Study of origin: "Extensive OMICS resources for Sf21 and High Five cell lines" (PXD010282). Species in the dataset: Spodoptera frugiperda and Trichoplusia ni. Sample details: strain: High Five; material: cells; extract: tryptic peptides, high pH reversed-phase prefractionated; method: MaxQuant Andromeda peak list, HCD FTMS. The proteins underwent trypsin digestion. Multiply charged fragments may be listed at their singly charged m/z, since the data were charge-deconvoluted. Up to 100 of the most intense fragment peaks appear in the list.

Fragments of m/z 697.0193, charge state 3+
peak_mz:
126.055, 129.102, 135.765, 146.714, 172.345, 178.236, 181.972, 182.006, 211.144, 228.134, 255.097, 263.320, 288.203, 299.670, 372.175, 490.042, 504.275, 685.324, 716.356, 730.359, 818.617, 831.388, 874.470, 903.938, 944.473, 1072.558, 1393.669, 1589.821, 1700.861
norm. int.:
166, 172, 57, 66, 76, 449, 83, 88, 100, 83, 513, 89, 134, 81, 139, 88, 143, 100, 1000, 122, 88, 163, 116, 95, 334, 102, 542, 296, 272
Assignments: 716.356 -> y6+, 255.097 -> b2-H2O+, 944.473 -> y8+, 1589.821 -> y13+, 1700.861 -> y14-NH3+, 831.388 -> y7+, 504.275 -> y4+, 372.175 -> b3+, 288.203 -> y2+, 730.359 -> y12-NH3++, 1072.558 -> y9+, 228.134 -> int. VQ
Candidate: (ac)-TEVQLQEFKLDPDSELR (high)
Calculated monoisotopic mass: 2088.0375 Da
Precursor error: -0.7 ppm
Matched intensity: 57%
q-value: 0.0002
Protein match: Protein CLP1 homolog (LOC113504921, A0A7E5WR60)
Residues: 2-18
Observed mass: 2088.036 Da
Stretches of unproven order: T1-V3, L5-F8, P12-D13, S14-E15, L16-R17